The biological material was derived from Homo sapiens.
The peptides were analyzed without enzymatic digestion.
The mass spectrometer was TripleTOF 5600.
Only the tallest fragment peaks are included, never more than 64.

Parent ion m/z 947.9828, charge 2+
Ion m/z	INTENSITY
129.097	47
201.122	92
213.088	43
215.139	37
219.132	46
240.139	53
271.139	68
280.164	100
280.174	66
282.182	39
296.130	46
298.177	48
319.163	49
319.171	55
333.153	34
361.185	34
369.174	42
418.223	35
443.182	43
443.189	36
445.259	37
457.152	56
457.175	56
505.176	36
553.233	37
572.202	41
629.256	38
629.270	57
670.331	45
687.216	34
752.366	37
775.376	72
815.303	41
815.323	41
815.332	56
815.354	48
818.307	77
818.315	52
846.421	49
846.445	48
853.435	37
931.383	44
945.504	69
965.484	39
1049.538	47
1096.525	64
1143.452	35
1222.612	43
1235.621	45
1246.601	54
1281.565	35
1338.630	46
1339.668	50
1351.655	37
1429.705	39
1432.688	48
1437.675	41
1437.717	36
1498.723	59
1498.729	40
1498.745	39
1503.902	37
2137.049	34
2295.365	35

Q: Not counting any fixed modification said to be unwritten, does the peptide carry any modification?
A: Nope.

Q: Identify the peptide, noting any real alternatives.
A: VPTVFENYVADIEVDGK, probability 99%

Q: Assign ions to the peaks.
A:
b3-H2O: 280.164
b3: 298.177
y3: 319.163
y4: 418.223
y7: 775.376
y8: 846.421
y9: 945.504
b9: 1049.538
y11: 1222.612
b11: 1235.621
y12: 1351.655
y13: 1498.723

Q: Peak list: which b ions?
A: b3, b9 and b11.